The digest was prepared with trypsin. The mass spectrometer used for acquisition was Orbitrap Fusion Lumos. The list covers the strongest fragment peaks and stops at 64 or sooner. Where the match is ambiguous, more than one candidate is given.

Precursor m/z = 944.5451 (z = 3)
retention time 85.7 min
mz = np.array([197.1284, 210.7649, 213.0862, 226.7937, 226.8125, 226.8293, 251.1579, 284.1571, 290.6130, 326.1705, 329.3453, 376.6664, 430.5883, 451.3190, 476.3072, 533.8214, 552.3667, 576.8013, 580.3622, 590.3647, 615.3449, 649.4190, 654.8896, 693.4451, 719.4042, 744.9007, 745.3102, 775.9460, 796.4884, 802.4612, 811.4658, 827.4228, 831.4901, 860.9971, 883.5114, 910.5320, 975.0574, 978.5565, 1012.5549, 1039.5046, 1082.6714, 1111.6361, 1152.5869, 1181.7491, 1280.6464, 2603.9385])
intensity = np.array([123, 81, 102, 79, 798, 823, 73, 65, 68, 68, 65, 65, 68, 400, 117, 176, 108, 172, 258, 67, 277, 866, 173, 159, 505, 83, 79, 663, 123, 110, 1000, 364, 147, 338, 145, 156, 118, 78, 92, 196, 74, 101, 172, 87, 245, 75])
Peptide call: (tmtpro)-VK(tmtpro)DDLQ(deam)ELAVVESFPTK(tmtpro) (confident, 99%)
Modified residues: a TMTpro tag on the N-terminus, a TMTpro tag on K2, deamidation on Q6 and a TMTpro tag on K17
Monoisotopic mass: 2830.6150 Da
Precursor error: -0.5 ppm
Share of listed intensity explained: 52%
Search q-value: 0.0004
Observed mass: 2830.613 Da
Order not shown by the fragments: V1-D3
Fragment matches: 451.3190 = y1 | 476.3072 = b3(2+) | 533.8214 = b4(2+) | 552.3667 = y2 | 590.3647 = b5(2+) | 649.4190 = y3 | 654.8896 = b6(2+) | 719.4042 = b7(2+) | 775.9460 = b8(2+) | 796.4884 = y4 | 802.4612 = b9-H2O(2+) | 811.4658 = b9(2+) | 860.9971 = b10(2+) | 883.5114 = y5 | 910.5320 = b11(2+) | 975.0574 = b12(2+) | 1012.5549 = y6 | 1111.6361 = y7